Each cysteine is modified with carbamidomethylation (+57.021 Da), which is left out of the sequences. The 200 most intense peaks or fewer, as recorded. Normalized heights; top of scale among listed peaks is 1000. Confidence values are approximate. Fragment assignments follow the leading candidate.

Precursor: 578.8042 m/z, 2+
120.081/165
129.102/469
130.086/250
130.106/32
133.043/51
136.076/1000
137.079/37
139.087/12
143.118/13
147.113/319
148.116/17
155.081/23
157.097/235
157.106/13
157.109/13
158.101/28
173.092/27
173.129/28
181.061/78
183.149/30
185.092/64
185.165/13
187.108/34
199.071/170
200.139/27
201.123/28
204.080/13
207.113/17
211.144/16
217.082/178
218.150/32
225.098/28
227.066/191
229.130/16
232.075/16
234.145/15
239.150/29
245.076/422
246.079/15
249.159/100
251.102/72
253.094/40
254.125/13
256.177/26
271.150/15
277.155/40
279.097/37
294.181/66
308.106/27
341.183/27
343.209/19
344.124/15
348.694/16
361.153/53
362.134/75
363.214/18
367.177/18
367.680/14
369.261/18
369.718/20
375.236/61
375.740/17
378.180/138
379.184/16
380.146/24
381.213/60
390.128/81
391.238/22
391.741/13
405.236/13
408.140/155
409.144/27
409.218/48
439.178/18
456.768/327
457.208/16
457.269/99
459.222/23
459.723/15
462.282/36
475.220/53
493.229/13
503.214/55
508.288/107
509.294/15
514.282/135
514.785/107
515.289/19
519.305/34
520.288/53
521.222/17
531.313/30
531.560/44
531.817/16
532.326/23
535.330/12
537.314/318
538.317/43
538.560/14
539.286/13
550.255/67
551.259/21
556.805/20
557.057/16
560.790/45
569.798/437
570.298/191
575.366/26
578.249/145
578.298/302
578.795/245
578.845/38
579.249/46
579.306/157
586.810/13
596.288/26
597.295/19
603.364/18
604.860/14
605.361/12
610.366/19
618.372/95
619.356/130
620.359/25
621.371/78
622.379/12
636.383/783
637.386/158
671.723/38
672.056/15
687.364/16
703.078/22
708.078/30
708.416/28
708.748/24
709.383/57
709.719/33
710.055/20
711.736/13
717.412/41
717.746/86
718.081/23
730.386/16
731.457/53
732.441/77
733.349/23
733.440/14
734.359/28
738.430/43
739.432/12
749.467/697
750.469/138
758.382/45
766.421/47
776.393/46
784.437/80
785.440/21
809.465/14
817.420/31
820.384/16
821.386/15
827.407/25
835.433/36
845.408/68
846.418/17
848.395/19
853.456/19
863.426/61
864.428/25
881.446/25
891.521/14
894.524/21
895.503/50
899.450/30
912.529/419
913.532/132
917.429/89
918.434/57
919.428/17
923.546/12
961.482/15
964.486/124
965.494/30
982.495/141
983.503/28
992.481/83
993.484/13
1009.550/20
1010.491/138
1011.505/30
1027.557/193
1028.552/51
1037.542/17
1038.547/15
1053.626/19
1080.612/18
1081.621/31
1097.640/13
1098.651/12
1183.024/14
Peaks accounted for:
m/z 120.08: imm. F
m/z 129.10: y1-18
m/z 130.09: y1-17
m/z 130.11: y1-18 isotope
m/z 136.08: imm. Y
m/z 137.08: imm. Y isotope
m/z 147.11: y1
m/z 148.12: y1 isotope
m/z 217.08: a2
m/z 227.07: b2-18
m/z 245.08: b2
m/z 246.08: b2 isotope
m/z 251.10: int DY-28
m/z 256.18: int VR
m/z 277.16: y2-17
m/z 279.10: int DY
m/z 294.18: y2
m/z 343.21: int VRS
m/z 369.26: int LVR
m/z 375.24: y6^2+
m/z 375.74: y6^2+ isotope
m/z 380.15: a3
m/z 381.21: y3
m/z 390.13: b3-18
m/z 408.14: b3
m/z 409.14: b3 isotope
m/z 456.77: y7^2+
m/z 457.27: y7^2+ isotope
m/z 493.23: a4
m/z 503.21: b4-18
m/z 514.28: y8^2+
m/z 514.79: y8^2+ isotope
m/z 515.29: y8^2+ 2nd isotope
m/z 519.31: y4-18
m/z 520.29: y4-17
m/z 521.22: b4
m/z 532.33: int YLVR
m/z 537.31: y4
m/z 538.32: y4 isotope
m/z 569.80: prec-18^2+
m/z 570.30: prec-18^2+ isotope
m/z 618.37: y5-18
m/z 619.36: y5-17
m/z 620.36: y5-17 isotope
m/z 636.38: y5
m/z 637.39: y5 isotope
m/z 731.46: y6-18
m/z 732.44: y6-17
m/z 733.44: y6-17 isotope
m/z 749.47: y6
m/z 750.47: y6 isotope
m/z 758.38: b6-18
m/z 776.39: b6
m/z 835.43: a7
m/z 845.41: b7-18
m/z 846.42: b7-18 isotope
m/z 863.43: b7
m/z 864.43: b7 isotope
m/z 894.52: y7-18
m/z 895.50: y7-17
m/z 912.53: y7
m/z 913.53: y7 isotope
m/z 982.50: a8
m/z 983.50: a8 isotope
m/z 992.48: b8-18
m/z 993.48: b8-18 isotope
m/z 1009.55: y8-18
m/z 1010.49: b8
m/z 1027.56: y8
m/z 1028.55: y8 isotope
Shortlist:
1) EDYLVRSFK (very high)
Mods: none | Formula: C53H81N13O16 | Theoretical neutral mass: 1155.5924 Da | Cleavages seen: 8 of 8 | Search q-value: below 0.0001 | Organism: Trichoplusia ni

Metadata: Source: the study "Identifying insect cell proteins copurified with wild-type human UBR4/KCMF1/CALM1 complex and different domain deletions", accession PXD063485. The material is from Trichoplusia ni. The sample: strain: High Five cells; material: purified recombinant human UBR4/KCMF1/CALM1 complex with copurified insect proteins; extract: HisTrap affinity and size-exclusion purification. Cleaved with trypsin. Acquisition: HCD on Orbitrap Exploris 480.